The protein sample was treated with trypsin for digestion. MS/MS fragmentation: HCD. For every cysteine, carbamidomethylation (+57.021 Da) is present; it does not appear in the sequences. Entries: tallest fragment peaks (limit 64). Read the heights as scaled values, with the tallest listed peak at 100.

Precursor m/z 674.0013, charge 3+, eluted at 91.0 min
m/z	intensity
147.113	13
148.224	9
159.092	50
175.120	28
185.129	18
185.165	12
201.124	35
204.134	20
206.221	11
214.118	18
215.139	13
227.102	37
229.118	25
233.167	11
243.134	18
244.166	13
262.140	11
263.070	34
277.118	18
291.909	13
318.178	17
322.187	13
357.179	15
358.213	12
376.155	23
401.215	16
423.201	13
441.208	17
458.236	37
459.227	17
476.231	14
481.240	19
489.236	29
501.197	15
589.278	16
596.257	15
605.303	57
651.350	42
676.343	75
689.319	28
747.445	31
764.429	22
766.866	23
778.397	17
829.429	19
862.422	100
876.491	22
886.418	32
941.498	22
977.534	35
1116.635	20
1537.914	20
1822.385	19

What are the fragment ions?
* 159.092 = immonium W
* 175.120 = y1
* 201.124 = a2
* 229.118 = b2
* 357.179 = int. IDQ
* 401.215 = y3
* 423.201 = y7-17^2+
* 441.208 = y4-17
* 458.236 = y4
* 605.303 = y5
* 676.343 = y6
* 689.319 = b6
* 766.866 = y13-17^2+
* 862.422 = y7

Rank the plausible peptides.
1) EVIESMIDQIWAFGPER 99%
Further peaks fit a co-eluting peptide: DM[Oxidation]IILPELVGGVIGIYNGK (3+, m/z 673.04): y1 147.113, y2 204.134, b2 263.070, y3 318.178, b3 376.155, y4 481.240, b4 489.236, y6 651.350, y7 764.429, b8 941.498